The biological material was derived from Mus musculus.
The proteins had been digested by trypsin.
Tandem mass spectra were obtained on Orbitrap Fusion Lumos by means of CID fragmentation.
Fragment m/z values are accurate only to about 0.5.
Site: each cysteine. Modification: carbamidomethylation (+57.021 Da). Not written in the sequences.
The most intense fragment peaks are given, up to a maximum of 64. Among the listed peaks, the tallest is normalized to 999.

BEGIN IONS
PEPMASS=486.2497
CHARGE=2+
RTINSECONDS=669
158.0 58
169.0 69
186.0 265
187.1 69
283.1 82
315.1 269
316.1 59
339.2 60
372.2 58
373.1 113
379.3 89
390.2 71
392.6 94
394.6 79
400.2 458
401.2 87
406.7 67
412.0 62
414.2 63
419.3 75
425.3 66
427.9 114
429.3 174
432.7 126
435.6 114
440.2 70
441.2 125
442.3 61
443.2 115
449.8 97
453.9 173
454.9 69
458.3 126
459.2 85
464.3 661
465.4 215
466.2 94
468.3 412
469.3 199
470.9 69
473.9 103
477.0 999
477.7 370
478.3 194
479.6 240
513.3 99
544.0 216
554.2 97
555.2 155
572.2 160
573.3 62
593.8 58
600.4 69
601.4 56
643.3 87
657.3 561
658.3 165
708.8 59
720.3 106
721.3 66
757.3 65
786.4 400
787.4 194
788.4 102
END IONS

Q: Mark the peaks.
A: 400.2 [y3 +PQR]; 513.3 [y4 +L]; 600.4 [y5 +S]; 657.3 [y6 +G]; 786.4 [y7 +E]; 429.3 [y8++ +A]; 186.0 [b2 +NA]; 315.1 [b3 +E]; 372.2 [b4 +G]; 572.2 [b6 +SL]; 169.0 [b2-NH3]; 441.2 [b5-H2O]; 554.2 [b6-H2O]; 555.2 [b6-NH3]; 477.0 [prec-H2O++]; 401.2 [y3 isotope]; 573.3 [b6 isotope]; 658.3 [y6 isotope]; 787.4 [y7 isotope]

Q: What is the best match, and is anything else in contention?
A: NAEGSLPQR 0.99